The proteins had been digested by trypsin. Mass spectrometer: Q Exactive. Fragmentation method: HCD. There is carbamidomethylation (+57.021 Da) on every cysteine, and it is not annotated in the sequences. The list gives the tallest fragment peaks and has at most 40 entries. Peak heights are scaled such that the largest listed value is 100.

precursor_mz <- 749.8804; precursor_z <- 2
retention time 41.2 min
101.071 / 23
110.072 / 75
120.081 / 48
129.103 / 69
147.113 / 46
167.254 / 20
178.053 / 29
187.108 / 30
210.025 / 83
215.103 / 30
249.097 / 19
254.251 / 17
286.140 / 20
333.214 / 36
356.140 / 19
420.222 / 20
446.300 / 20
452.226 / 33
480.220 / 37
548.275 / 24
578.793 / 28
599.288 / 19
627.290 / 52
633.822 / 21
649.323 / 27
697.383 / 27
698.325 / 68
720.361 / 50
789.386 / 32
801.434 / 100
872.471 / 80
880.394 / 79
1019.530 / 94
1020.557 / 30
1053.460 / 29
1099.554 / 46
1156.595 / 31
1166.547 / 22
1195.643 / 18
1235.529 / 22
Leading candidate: DVQHFAPEEISVK (99%)
PTMs: none
Formula: C67H103N17O22
Precursor error: -0.1 ppm
Matched intensity: 60%
Bond coverage: 8 of 12
Neutral mass: 1497.746 Da
Termini: one end was not made by the enzyme
Stretches of unproven order: D1-V2, P7-E9, S11-V12
Peak identities: y7 at 801.43 | y9 at 1019.53 | y8 at 872.47 | H immonium at 110.07 | y1-H2O at 129.10 | b6 at 698.33 | b5 at 627.29 | F immonium at 120.08 | y1 at 147.11 | b4 at 480.22 | y3 at 333.21 | a4 at 452.23 | y10 at 1156.60 | a2 at 187.11 | b2 at 215.10 | b9 at 1053.46 | Q immonium at 101.07 | b10 at 1166.55 | y11-H2O 2+ at 633.82 | y4 at 446.30